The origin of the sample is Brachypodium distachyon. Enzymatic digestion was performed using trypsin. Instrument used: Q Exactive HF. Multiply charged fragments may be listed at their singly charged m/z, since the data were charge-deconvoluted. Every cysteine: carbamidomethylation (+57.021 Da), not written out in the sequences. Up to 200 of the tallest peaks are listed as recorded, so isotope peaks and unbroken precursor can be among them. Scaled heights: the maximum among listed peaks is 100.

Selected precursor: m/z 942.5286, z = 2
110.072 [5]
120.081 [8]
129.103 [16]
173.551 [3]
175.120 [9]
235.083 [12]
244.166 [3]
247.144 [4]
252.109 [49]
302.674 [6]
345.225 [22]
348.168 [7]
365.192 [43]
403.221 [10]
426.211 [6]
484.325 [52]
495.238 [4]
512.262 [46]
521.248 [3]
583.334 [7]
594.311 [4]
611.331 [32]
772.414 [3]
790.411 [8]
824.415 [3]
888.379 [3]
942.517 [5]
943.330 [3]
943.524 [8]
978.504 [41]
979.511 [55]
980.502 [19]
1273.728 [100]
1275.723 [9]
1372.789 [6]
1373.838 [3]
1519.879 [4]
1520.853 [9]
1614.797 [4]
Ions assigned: 1273.728: y_12, 484.325: y_4, 252.109: b_2, 512.262: b_4, 365.192: b_3, 611.331: b_5, 235.083: b_2-NH3, 175.120: y_1, 120.081: imm F, 790.411: b_15-NH3 2+, 348.168: b_3-NH3, 583.334: a_5, 1372.789: y_13, 110.072: imm H, 495.238: b_4-NH3, 247.144: int. FV
Top hit: NHLFVPGPVNIPDPVIR
Assignment confidence: high
Molecular formula: C88H138N24O22
Theoretical neutral mass: 1883.0418 Da
Matched intensity: 62%
Backbone bonds with an ion: 6 of 16
Organism: Brachypodium distachyon